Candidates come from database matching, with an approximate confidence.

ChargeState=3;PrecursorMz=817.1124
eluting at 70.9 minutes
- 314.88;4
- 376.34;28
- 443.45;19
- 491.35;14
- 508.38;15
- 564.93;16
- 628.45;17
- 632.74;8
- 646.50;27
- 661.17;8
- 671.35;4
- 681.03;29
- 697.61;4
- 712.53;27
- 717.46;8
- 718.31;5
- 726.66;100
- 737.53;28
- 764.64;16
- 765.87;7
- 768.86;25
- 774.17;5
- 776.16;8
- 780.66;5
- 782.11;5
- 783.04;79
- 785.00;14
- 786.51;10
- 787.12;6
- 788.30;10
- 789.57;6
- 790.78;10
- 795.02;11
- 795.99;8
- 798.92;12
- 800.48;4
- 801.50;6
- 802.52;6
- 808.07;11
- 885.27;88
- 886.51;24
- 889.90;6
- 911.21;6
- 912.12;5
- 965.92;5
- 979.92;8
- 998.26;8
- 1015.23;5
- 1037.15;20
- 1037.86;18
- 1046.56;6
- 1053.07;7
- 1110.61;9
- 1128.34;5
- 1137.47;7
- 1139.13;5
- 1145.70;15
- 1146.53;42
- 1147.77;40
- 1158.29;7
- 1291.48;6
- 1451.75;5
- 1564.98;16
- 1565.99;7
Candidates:
* [TMT6plex]-ELK[TMT6plex]GELYC[Carbamidomethyl]LPC[Carbamidomethyl]HDK[TMT6plex], probability 99%
Formula: C100[13C]12H180N23[15N]3O30S2
Error: +1.6 ppm
Explained intensity: 41%
Backbone bonds with an ion: 9 of 13
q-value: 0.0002
Observed mass: 2448.315 Da
Residues whose order the peaks leave open: E1-E5
Assigned peaks: {"y3²⁺": 314.88, "y1": 376.34, "y5²⁺": 443.45, "y2": 491.35, "b5²⁺": 508.38, "b6²⁺": 564.93, "y3": 628.45, "b7²⁺": 646.50, "b8-H2O²⁺": 717.46, "b8²⁺": 726.66, "b9²⁺": 783.04, "y4": 788.30, "b12²⁺": 979.92, "y13-H2O²⁺": 1037.15, "b13²⁺": 1037.86, "b8": 1451.75, "b9": 1564.98, "b9 iso1": 1565.99}

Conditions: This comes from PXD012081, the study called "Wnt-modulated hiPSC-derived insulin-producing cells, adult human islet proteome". Taxonomy: Homo sapiens. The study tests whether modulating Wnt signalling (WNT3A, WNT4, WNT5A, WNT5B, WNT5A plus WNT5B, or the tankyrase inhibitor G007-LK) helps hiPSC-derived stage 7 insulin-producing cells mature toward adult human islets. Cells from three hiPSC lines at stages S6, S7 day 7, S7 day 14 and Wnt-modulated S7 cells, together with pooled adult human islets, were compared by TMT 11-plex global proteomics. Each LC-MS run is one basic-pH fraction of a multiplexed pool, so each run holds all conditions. Experimental condition: run type: fraction series; material: hiPSC-derived pancreatic endocrine cells and adult pancreatic islets (mixed in TMT pool); extract: basic pH reversed-phase peptide fraction. Protein digestion was performed with trypsin. Note that the data were acquired on Orbitrap Fusion with CID fragmentation. Fragment masses are of low resolution, good to about 0.5 m/z.